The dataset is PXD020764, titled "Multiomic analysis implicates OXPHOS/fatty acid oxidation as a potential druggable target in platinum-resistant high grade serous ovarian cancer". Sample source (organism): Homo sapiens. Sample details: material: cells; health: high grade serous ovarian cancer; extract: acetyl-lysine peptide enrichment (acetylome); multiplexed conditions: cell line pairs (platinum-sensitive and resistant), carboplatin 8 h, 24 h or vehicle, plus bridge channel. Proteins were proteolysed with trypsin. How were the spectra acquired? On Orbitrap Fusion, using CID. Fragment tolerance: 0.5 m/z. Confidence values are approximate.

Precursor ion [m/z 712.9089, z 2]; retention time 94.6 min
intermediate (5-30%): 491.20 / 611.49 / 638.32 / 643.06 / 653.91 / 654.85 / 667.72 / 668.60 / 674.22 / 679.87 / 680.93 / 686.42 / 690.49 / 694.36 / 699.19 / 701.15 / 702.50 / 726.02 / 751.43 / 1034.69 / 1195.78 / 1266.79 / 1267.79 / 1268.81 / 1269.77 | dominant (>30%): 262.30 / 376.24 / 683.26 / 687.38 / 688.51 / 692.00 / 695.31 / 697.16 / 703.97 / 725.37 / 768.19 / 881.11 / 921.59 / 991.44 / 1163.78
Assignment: (tmt)-GFGFIK(ac)LESR
Estimated probability: 0.99
Formula: C64[13C]4H106N15[15N]O17 | Mass error: +0.4 ppm | Bonds covered: 7 of 9 | Taxon: Homo sapiens
What each peak is: y2+ at 262.30, b3+ at 491.20, b4+ at 638.32, y5+ at 674.22, precursor-H2O++ at 703.97, b5+ at 751.43, b6+ at 921.59, y8+ at 991.44, b7+ at 1034.69, b8+ at 1163.78